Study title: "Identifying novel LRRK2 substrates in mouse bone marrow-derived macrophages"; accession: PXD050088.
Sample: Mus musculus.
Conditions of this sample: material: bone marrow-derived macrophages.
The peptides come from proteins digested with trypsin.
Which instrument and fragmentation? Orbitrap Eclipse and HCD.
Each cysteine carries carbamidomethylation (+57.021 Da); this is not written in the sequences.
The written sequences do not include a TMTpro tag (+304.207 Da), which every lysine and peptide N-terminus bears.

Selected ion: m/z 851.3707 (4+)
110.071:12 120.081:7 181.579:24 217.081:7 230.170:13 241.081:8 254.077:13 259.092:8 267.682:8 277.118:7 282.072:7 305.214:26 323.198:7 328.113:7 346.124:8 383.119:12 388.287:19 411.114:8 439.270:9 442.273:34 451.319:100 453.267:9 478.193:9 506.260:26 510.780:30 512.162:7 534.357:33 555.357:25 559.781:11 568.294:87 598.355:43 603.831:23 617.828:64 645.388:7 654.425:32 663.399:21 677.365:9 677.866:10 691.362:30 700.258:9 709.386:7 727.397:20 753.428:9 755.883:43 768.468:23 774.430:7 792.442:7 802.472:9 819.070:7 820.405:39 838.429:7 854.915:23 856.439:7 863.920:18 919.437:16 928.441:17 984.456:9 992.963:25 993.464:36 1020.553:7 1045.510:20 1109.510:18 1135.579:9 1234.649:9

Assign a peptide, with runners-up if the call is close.
HIVNHDDVFEESEELS[Phospho]S[Phospho]DEEM[Oxidation]K, probability 0.95

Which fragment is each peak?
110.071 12 immonium H
120.081 7 immonium F
181.579 24 n/a
217.081 7 ES internal
230.170 13 n/a
241.081 8 EE-H2O internal
254.077 13 n/a
259.092 8 EE internal
267.682 8 n/a
277.118 7 FE internal
282.072 7 n/a
305.214 26 tag ion
323.198 7 n/a
328.113 7 EES-H2O internal
346.124 8 EES internal
383.119 12 n/a
388.287 19 n/a
411.114 8 n/a
439.270 9 n/a
442.273 34 b1
451.319 100 y1
453.267 9 b5 2+
478.193 9 n/a
506.260 26 n/a
510.780 30 b6 2+
512.162 7 n/a
534.357 33 y2-CH4SO
555.357 25 b2
559.781 11 b7-NH3 2+
568.294 87 b7 2+
598.355 43 y2
603.831 23 n/a
617.828 64 b8 2+
645.388 7 n/a
654.425 32 b3
663.399 21 y3-CH4SO
677.365 9 n/a
677.866 10 n/a
691.362 30 b9 2+
700.258 9 n/a
709.386 7 y3-H2O
727.397 20 y3
753.428 9 n/a
755.883 43 b10 2+
768.468 23 b4
774.430 7 n/a
792.442 7 y4-CH4SO
802.472 9 n/a
819.070 7 n/a
820.405 39 b11 2+
838.429 7 y4-H2O
854.915 23 b12-H2O 2+
856.439 7 y4
863.920 18 b12 2+
919.437 16 b13-H2O 2+
928.441 17 b13 2+
984.456 9 b14-NH3 2+
992.963 25 b14 2+
993.464 36 b14 2+ 13C
1020.553 7 b6
1045.510 20 n/a
1109.510 18 n/a
1135.579 9 b7
1234.649 9 b8

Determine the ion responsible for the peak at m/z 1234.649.
m/z 1234.649 is assigned as b8, that is, the first 8 residues (HIVNHDDV), charge 1+.

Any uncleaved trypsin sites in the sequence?
None.

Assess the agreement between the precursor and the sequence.
Calculation gives m/z 851.3709, hence an error of -0.2 ppm.

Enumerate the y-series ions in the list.
y1, y2, y3 and y4.